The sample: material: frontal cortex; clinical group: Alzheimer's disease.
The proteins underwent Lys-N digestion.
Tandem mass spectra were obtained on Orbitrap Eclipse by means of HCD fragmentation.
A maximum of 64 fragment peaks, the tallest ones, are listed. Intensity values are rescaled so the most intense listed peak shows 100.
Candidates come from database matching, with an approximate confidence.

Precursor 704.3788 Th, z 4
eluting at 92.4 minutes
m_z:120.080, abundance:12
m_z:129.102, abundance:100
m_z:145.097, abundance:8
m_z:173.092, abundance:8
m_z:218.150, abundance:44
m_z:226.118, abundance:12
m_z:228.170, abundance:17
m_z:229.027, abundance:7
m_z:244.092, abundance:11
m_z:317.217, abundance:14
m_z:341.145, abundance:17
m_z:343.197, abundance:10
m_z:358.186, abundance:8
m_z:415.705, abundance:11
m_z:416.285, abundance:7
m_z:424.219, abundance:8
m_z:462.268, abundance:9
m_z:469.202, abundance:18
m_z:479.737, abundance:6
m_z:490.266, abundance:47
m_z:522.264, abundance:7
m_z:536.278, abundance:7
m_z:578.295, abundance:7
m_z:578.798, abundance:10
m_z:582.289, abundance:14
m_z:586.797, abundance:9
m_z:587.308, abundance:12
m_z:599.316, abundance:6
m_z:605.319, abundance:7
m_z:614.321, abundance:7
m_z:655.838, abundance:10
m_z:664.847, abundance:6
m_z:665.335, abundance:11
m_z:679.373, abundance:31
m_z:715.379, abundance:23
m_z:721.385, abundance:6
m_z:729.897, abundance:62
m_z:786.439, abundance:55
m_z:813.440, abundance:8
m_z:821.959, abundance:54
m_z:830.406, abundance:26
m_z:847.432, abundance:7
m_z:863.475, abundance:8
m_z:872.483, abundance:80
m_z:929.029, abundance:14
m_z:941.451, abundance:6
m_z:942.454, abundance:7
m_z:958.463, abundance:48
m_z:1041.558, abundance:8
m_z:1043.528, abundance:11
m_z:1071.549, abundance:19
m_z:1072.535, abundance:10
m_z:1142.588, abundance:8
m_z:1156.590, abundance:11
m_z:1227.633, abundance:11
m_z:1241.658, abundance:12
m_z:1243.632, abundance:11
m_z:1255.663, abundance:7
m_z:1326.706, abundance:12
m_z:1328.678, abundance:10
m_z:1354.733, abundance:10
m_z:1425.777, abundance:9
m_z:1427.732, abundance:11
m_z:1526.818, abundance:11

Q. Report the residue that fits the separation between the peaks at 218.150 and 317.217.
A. The spacing comes out at 99.067. That corresponds to valine (V), residue mass 99.068.

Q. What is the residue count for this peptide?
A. Number of residues: 26.

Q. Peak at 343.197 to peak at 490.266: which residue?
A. The difference is 147.069, which corresponds to phenylalanine (F), residue mass 147.068.

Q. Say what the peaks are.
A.
mz,ion
218.150,y2
317.217,y3
416.285,y4
679.373,y13++
729.897,y14++
786.439,y15++
821.959,y16++
872.483,y17++
929.029,y18++
228.170,b2
343.197,b3
490.266,b4
715.379,b6
830.406,b7
415.705,b7++
958.463,b8
479.737,b8++
1071.549,b9
536.278,b9++
586.797,b10++
1243.632,b11
721.385,y14-NH3++
813.440,y16-NH3++
863.475,y17-H2O++
1041.558,y20-H2O++
462.268,a4
145.097,int(TA-CO)
173.092,int(TA)
226.118,int(PQ)
244.092,int(QD)
341.145,int(PQD)
469.202,int(PQDQ)
582.289,int(PQDQL)
120.080,imm F

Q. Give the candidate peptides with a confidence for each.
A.
1. KVDFPQDQLTALTGRIQEAGTEVVKA 99%

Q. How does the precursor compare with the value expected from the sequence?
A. Calc. m/z 704.3804, error -2.2 ppm.